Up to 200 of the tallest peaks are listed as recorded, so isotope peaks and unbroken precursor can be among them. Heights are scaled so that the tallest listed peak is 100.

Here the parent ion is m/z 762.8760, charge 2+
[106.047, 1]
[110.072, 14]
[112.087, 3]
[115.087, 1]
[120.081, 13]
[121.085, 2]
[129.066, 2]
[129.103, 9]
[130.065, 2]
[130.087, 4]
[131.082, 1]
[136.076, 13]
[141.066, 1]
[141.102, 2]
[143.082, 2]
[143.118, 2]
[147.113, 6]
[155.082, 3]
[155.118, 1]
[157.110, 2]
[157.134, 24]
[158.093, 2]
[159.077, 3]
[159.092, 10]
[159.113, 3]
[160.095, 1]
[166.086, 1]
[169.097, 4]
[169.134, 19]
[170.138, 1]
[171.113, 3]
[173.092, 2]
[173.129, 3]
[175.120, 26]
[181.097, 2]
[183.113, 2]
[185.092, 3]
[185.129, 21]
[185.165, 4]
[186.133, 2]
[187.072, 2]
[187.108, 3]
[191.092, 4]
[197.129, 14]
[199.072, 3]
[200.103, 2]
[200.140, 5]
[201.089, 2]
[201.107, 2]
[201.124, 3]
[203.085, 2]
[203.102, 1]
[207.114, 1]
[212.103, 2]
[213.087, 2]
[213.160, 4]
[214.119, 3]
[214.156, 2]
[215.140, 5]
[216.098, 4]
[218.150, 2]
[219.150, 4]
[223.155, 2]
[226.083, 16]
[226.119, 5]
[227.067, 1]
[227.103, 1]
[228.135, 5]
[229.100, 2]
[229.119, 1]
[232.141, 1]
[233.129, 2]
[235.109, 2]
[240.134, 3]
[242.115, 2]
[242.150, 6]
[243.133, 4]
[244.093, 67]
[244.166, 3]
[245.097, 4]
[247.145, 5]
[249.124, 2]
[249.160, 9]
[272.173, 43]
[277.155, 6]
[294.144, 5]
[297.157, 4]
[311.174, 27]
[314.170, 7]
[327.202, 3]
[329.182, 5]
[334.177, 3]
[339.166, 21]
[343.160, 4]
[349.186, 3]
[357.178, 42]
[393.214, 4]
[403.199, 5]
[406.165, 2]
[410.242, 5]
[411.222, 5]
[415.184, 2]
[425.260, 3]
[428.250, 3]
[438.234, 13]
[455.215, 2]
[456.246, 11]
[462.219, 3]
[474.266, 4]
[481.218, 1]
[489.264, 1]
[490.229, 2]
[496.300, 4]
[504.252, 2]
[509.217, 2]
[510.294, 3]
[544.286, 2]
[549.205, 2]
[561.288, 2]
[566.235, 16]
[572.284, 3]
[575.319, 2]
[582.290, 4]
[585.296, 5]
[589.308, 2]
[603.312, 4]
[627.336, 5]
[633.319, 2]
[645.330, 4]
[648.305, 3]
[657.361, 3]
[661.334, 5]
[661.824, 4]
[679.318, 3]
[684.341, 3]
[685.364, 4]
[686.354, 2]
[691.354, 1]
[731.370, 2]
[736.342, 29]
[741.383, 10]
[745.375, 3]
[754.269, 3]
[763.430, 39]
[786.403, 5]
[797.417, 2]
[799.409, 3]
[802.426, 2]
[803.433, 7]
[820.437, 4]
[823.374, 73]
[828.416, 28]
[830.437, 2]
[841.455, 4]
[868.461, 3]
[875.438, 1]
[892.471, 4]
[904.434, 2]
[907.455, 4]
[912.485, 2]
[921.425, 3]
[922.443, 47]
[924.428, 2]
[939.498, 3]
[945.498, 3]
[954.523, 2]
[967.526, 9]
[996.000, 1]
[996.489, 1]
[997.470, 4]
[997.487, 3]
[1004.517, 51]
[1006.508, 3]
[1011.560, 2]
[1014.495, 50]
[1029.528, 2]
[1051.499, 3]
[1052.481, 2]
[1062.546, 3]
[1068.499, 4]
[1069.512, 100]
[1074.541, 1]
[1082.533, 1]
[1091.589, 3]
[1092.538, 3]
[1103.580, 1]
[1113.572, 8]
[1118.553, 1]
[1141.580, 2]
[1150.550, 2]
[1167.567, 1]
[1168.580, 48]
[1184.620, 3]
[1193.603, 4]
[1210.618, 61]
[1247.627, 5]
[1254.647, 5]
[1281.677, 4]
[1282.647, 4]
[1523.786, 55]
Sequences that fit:
* ENIVFVSGIGC[Carbamidomethyl]SSR | 99%
Cleavages seen: 11 of 13 | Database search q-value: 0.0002 | Order not shown by the fragments: E1-N2
Labelled peaks: [(1069.512, "y10"), (823.374, "y8"), (244.093, "b2"), (1168.580, "y11"), (922.443, "y9"), (357.178, "b3"), (736.342, "y7"), (175.120, "y1"), (339.166, "b3-H2O"), (566.235, "y5"), (226.083, "b2-H2O"), (120.081, "immonium F"), (438.234, "b4-H2O"), (456.246, "b4"), (247.145, "int VF"), (329.182, "a3"), (228.135, "int NI"), (200.140, "int NI-CO"), (213.160, "int IV"), (169.097, "int VS-H2O"), (185.165, "int IV-CO"), (245.097, "b2 M+1"), (219.150, "int VF-CO"), (216.098, "a2"), (603.312, "b5"), (679.318, "y6"), (428.250, "a4"), (187.108, "int VS"), (1051.499, "y10-H2O"), (334.177, "int FVS"), (327.202, "int NIV"), (112.087, "immonium R-NH3"), (349.186, "y3"), (171.113, "int GI"), (159.113, "int VS-CO"), (143.118, "int GI-CO"), (509.217, "y4"), (904.434, "y9-H2O"), (575.319, "a5"), (549.205, "y5-NH3"), (121.085, "immonium F M+1"), (157.110, "y1-H2O"), (158.093, "y1-NH3"), (1052.481, "y10-NH3"), (227.067, "b2-NH3")]

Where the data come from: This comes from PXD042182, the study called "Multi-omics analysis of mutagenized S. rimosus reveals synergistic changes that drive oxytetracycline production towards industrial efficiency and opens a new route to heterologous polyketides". Species: Streptomyces rimosus subsp. rimosus. Sample conditions: material: cells. The proteins were cleaved with trypsin. Analysis was carried out on Q Exactive HF. Where isotope peaks gave a fragment's charge, it was converted to its singly charged m/z.